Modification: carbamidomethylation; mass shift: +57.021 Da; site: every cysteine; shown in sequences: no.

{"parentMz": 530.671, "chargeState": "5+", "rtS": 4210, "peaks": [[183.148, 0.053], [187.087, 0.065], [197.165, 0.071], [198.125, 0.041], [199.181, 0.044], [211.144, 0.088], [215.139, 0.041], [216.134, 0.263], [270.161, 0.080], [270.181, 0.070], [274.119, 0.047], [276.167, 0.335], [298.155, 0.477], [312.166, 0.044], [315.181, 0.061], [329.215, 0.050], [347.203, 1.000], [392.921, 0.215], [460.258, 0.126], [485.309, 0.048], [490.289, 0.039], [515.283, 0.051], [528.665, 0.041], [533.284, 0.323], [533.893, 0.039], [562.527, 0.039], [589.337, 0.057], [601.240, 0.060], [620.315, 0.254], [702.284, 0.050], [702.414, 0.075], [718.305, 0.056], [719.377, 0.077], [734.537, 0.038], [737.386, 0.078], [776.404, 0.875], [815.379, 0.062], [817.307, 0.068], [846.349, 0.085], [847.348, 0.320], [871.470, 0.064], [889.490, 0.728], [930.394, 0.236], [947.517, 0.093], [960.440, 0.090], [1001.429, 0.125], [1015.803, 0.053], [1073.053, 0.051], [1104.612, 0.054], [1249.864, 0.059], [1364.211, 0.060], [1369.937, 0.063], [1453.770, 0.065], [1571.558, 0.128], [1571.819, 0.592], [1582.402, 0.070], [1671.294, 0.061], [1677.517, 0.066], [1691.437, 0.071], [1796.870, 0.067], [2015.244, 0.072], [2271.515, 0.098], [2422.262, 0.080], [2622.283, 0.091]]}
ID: WKLSESHNFDAVMSKLGVSWATR
Probability correct: 90%
Elemental formula: C119H181N33O34S
Theoretical neutral mass: 2648.3169 Da
Matched intensity: 54%
Bonds covered: 9 of 22
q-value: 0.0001
Taxon: Schistosoma mansoni
Order taken from the database: W1-K2, L3-M13, S14-K15, T22-R23
Interpreted peaks: [(198.125, "int. SK-18"), (216.134, "int. SK"), (270.181, "int. LGV"), (274.119, "int. SW"), (276.167, "y2"), (298.155, "b2-17"), (315.181, "b2"), (329.215, "int. KLS"), (347.203, "y3"), (460.258, "int. MSKL"), (533.284, "y4"), (620.315, "y5"), (719.377, "y6"), (776.404, "y7"), (871.470, "y8-18"), (889.490, "y8"), (1104.612, "y10")]

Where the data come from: Taxon: Schistosoma mansoni. The peptides result from digestion with trypsin.